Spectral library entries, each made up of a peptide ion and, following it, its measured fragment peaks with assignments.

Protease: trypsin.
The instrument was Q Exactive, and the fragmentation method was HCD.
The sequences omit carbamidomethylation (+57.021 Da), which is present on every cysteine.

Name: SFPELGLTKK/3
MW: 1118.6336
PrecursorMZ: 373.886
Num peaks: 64
84.044 8 imm(E-H2O)
84.081 19 imm(K-NH3)
86.097 46 imm(L/I)
87.056 9
88.076 11
91.058 17
93.054 3
101.071 4
116.071 4
120.081 47 imm(F)
122.081 3
129.103 33 y1-H2O
130.065 5
130.087 11 y1-NH3
130.160 5
132.081 16
143.119 5
144.082 5
145.069 5
147.113 20 y1
159.092 31
162.092 10
170.061 54
175.120 15
187.087 4
199.108 21
200.144 5
207.113 100 a2
215.140 4
217.137 4
227.103 26
227.155 4
230.150 8
235.108 16 b2
246.128 4
255.150 18
258.157 5
272.177 21
274.122 4
275.208 5 y2
283.145 3
285.010 8
287.008 22
288.204 8
294.182 5
295.853 4 y8 3+
340.189 4 int(PEL)
355.071 13
357.069 26
365.219 4
365.690 15
376.257 5 y3
385.742 4 y7-H2O 2+
397.209 3 int(PELG)
431.216 4
443.275 13 y8 2+
448.235 47
478.302 5
486.291 3
546.362 9 y5
561.319 53
616.323 6
659.446 15 y6
788.491 7 y7
Estimated confidence: 0.99

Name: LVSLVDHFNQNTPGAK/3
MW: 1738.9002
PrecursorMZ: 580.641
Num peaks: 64
120.081 10 imm(F)
129.102 8 y1-H2O
130.086 5 y1-NH3
136.076 7
147.113 8 y1
155.081 4 int(PG)
157.133 5
173.128 21
185.165 100 a2
187.108 4 int(VS)
201.123 27 y2-NH3
213.160 28 b2
218.150 7 y2
226.119 8 int(PGA)
229.120 5
231.065 9
247.060 7
253.093 7 int(DH)
263.102 5
275.055 38
275.172 7 y3
282.181 9 b3-H2O
286.141 8
300.156 5
300.192 15 b3
302.097 12
319.116 19
325.107 7
331.118 5
342.111 4
352.161 5 int(VDH)
354.213 4 y4-H2O
357.133 4
372.225 64 y4
383.112 17
401.123 4
473.272 8 y5
524.282 7
552.277 11
557.276 21 y10 2+
587.322 6
614.789 12 y11 2+
634.276 4
664.324 14 y12 2+
698.348 4 y7-NH3
699.347 10
715.376 5 y7
720.867 5 y13 2+
747.365 7
755.373 10 y14-H2O 2+
755.873 15 y14-NH3 2+
764.381 50 y14 2+
805.396 5 y15-NH3 2+
813.388 6
813.916 7 y15 2+
814.413 8 y15 2+ 13C
829.416 18 y8
941.448 6
976.485 23 y9
1055.491 6
1113.544 10 y10
1138.530 7
1156.534 8
1228.574 10 y11
Estimated confidence: 0.99

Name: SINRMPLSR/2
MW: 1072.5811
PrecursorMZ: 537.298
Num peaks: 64
84.044 8
84.081 21
86.097 37 imm(L/I)
87.055 7 imm(N)
91.058 5
101.071 7
102.055 8
110.072 8
112.087 8 imm(R-NH3)
115.087 5
116.071 4
120.081 4
129.103 22
130.061 3
130.087 8
136.076 7
143.119 3
147.113 9
149.046 10
158.093 8 y1-NH3
167.056 33
168.056 7
173.115 5
173.129 48 a2
175.120 29 y1
186.124 3
187.109 4
201.124 11 b2
221.085 4
223.064 9
226.045 4
227.042 4
239.096 13
241.093 8
245.126 6 y2-NH3
246.183 3
254.125 6
262.154 3 y2
281.051 6
299.063 100
301.060 23
315.131 4
344.977 7
345.980 7
359.029 8
360.031 9
361.029 3
415.038 14
416.038 20
417.035 7
437.712 4
471.269 6 b4
472.291 16 y4
522.294 4
528.296 9 prec-H2O 2+
528.788 11 prec-NH3 2+
602.315 6 b5
603.329 11 y5
674.299 4
716.368 4
742.405 3 y6-NH3
812.443 6 b7
856.443 12 y7-NH3
899.473 5 b8
Estimated confidence: 0.99

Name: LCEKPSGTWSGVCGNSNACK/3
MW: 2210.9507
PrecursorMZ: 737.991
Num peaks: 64
159.092 42 imm(W)
240.135 11
246.127 6 a2
257.096 9
274.123 23 b2
289.135 4 y2-H2O
290.082 6 int(CE)
307.144 22 y2
312.157 5
325.152 4
332.104 6 int(CGN)
343.164 6 int(PSGT)
378.181 14 y3
403.167 10 b3
446.676 5 y8-H2O 2+
447.169 6 y8-NH3 2+
455.680 18 y8 2+
471.257 4
475.199 5 y4-NH3
492.226 11 y4
511.232 4
516.255 7
521.248 4 b9-H2O 2+
529.246 7
531.260 4 b4
551.755 4
571.263 4
579.258 20 y5
584.269 5
587.188 9
593.273 7 b11-H2O 2+
604.215 6
616.276 4 int(PSGTWS)
637.814 5
657.337 5
676.280 4 y6-NH3
693.300 15 y6
733.299 8 y7-NH3
744.377 6 a7
750.322 64 y7
760.320 3
772.367 5 b7
786.385 3
819.353 3
841.373 4
855.408 9 b8-H2O
873.417 23 b8
892.346 4 y8-H2O
893.329 16 y8-NH3
894.321 6
910.353 100 y8
913.371 5
930.439 4
999.450 6
1009.423 12 y9
1017.471 5
1050.427 3
1059.506 8 b9
1066.443 27 y10
1146.535 8 b10
1153.474 16 y11
1185.543 4 b11-H2O
1203.548 15 b11
1302.628 6 b12
Estimated confidence: 0.99

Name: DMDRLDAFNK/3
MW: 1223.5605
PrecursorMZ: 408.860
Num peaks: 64
86.097 96 imm(L/I)
87.056 11 imm(N)
88.040 37 a1
101.071 19
102.055 6
104.053 33 imm(M)
106.049 5
110.072 7
120.081 65 imm(F)
129.066 12
129.103 100 y1-H2O
130.087 34 y1-NH3
130.159 6
131.082 5 y2 2+
132.102 9
136.076 8
143.118 85
147.113 46 y1
149.024 8
149.075 5
153.066 14
159.059 11
159.078 9
171.077 90
171.113 13
175.120 5
187.145 14
191.118 5
209.093 5
212.103 5
219.081 65 a2
226.119 30
231.062 5
244.130 12 y2-NH3
255.110 8
261.157 24 y2
272.136 6 int(DR)
276.171 7
294.182 10
385.219 6 int(DRL)
391.246 6
422.277 5
432.240 14 y7 2+
464.252 5
479.265 13 y4
484.326 8
485.327 15
489.755 42 y8 2+
500.249 25 int(DRLD)
518.206 5 b4
528.282 4
551.315 5
555.277 7 y9 2+
571.287 18
594.292 6 y5
631.287 6 b5
684.335 6
690.357 11 y6-NH3
698.386 8
718.356 21
769.432 12
832.397 11
833.385 17
927.487 7
Estimated confidence: 0.99